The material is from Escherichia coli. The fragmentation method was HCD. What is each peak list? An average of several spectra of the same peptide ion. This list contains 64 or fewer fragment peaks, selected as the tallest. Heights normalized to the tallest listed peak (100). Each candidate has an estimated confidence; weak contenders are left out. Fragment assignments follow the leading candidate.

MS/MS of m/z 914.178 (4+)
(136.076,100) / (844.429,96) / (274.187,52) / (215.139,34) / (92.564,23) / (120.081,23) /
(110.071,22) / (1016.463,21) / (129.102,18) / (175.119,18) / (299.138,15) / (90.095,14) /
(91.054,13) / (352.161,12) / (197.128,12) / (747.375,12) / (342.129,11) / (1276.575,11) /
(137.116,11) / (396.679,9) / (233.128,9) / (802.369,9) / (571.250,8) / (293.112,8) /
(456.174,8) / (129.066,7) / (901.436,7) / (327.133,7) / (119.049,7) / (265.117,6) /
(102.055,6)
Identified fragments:
136.076 Imm-Y
844.429 y_7
274.187 y_2
120.081 Imm-F
110.071 Imm-H
1016.463 b_9
175.119 y_1
299.138 int. YY-CO
352.161 int. HVD
197.128 a_2
747.375 y_6
342.129 int. PDE
1276.575 b_11
802.369 b_7
571.250 int. PPFND
293.112 int. YE
456.174 int. YYE
901.436 b_8
327.133 int. YY
265.117 int. TY
102.055 Imm-E
Peptide matches:
  E[-18.0106]IPDEVHVDPYLCTYYYEINN[+0.9840]QKPPFNDVR: 50%
  E[-18.0106]IPDEVHVDPYLCTYYYEIN[+0.9840]NQKPPFNDVR: 40%
These differ only in where the modification sits.
Protein: Periplasmic oligopeptide-binding protein OppA (oppA, P23843)